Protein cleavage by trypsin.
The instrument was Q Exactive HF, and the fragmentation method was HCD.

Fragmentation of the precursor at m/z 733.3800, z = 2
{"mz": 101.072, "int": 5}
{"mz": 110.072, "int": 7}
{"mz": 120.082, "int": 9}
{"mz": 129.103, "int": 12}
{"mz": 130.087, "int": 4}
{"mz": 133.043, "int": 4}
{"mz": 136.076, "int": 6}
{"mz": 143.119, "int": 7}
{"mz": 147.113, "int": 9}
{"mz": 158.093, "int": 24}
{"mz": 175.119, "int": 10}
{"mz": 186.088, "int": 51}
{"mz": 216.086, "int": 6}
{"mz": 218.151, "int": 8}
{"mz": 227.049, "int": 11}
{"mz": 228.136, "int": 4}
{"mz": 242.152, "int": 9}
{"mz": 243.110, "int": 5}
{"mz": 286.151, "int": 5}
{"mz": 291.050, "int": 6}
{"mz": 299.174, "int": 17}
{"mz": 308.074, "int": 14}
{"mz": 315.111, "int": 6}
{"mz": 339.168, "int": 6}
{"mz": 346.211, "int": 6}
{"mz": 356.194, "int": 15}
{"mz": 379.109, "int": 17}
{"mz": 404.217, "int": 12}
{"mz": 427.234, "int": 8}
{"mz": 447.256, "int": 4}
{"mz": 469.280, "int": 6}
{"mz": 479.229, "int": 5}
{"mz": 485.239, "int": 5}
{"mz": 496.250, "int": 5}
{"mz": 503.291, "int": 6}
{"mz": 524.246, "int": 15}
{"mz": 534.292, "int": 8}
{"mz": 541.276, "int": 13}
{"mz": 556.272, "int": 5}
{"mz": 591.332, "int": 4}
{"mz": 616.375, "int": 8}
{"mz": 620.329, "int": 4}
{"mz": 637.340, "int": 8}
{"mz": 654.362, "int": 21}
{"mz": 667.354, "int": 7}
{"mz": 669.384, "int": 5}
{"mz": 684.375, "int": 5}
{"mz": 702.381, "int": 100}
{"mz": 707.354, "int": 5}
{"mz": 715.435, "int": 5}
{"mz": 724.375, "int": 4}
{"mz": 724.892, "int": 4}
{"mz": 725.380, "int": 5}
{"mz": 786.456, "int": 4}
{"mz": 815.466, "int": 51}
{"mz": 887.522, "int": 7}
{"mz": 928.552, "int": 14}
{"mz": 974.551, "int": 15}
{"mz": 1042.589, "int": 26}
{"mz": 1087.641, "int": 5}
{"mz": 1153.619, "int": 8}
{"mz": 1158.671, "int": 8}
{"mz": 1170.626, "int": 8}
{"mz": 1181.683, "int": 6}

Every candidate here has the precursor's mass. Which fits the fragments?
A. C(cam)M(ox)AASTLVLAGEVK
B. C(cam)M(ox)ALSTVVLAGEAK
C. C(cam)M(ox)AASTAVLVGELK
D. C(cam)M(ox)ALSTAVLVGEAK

Option D, C(cam)M(ox)ALSTAVLVGEAK.

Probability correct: 0.99
Marked peaks: y1-H2O 129.103; y1-NH3 130.087; a1 133.043; y1 147.113; y2 218.151; b2 308.074; b3-CH4SO 315.111; b3 379.109; y4 404.217; y5 503.291; y6 616.375; y7 715.435; p-H2O^2 724.375; y9 887.522; y10 974.551; y11 1087.641; y12 1158.671